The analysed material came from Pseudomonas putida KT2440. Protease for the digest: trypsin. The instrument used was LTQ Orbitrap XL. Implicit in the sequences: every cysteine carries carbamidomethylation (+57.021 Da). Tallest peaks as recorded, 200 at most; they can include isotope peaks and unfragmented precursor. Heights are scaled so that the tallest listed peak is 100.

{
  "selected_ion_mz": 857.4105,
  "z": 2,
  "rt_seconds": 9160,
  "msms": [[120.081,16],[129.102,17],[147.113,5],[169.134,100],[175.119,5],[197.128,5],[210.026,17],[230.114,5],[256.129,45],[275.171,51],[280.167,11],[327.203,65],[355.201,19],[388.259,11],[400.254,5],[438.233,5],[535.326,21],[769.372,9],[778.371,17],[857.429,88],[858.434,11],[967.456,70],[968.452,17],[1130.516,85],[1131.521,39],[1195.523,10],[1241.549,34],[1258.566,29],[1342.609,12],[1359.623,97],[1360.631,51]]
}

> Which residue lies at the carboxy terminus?
The residue is lysine (K).

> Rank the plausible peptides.
TGPVTQYGDMQ[Deamidated]FIGAK
ID confidence: 0.95

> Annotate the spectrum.
imm(F) (120.08), y1-H2O+ (129.10), y1+ (147.11), internal-PV-CO (169.13), internal-PV (197.13), internal-TQ (230.11), b3+ (256.13), y3+ (275.17), a4+ (327.20), b4+ (355.20), y4+ (388.26), b5-H2O+ (438.23), y5+ (535.33), y14-H2O++ (769.37), y14++ (778.37), y9+ (967.46), y9+ isotope (968.45), y10+ (1130.52), y10+ isotope (1131.52), y11-NH3+ (1241.55), y11+ (1258.57), y12-NH3+ (1342.61), y12+ (1359.62), y12+ isotope (1360.63)